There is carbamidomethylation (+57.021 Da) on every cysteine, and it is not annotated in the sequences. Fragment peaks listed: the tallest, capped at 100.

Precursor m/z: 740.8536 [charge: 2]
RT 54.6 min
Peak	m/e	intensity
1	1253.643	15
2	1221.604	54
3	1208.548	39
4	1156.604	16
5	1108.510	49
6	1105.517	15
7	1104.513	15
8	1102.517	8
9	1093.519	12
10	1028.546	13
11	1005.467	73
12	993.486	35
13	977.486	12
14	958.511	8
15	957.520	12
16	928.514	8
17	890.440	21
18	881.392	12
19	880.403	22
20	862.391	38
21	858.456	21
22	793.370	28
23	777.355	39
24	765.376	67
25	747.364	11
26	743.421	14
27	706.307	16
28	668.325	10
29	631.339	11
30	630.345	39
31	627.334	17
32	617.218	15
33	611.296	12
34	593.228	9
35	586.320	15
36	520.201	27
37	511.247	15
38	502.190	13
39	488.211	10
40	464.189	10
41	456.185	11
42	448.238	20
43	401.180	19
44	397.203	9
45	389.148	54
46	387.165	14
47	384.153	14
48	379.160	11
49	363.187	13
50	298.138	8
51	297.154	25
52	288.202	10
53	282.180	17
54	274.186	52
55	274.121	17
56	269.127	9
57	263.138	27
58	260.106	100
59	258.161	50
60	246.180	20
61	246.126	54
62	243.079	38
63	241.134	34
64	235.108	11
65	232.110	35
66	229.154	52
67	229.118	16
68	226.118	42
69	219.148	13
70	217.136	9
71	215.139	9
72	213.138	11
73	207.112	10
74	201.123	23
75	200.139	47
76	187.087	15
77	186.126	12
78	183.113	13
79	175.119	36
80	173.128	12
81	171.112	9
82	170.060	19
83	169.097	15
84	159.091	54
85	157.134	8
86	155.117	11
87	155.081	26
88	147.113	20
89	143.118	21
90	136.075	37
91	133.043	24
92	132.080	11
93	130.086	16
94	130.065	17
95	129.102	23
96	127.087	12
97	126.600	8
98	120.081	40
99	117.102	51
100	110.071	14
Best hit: VCLDLS[Formyl]PGYSDVK, probable, 90%
Modifications: formylation on S6 | Theoretical neutral mass: 1479.6915 Da | Bond coverage: 10 of 12 | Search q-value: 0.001 | Precursor neutral mass: 1479.693 Da | Order not fixed by the main ion series: V1-C2, S10-D11
Annotation:
* 147.11 = y1
* 246.18 = y2
* 448.24 = y4
* 611.30 = y5
* 668.33 = y6
* 765.38 = y7
* 880.40 = y8
* 993.49 = y9
* 1108.51 = y10
* 1221.60 = y11
* 260.11 = b2
* 488.21 = b4
* 129.10 = y1-H2O
* 130.09 = y1-NH3
* 229.15 = y2-NH3
* 747.36 = y7-H2O
* 862.39 = y8-H2O
* 232.11 = a2
* 389.15 = internal-CLD
* 520.20 = internal-PGYSD
* 133.04 = imm(C(cam))
* 136.08 = imm(Y)

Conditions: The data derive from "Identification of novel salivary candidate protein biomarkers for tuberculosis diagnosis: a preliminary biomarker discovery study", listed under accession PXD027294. Taxon: Homo sapiens. Sample conditions: material: saliva. Peptides were produced with trypsin as the protease. Instrument: Q Exactive, HCD.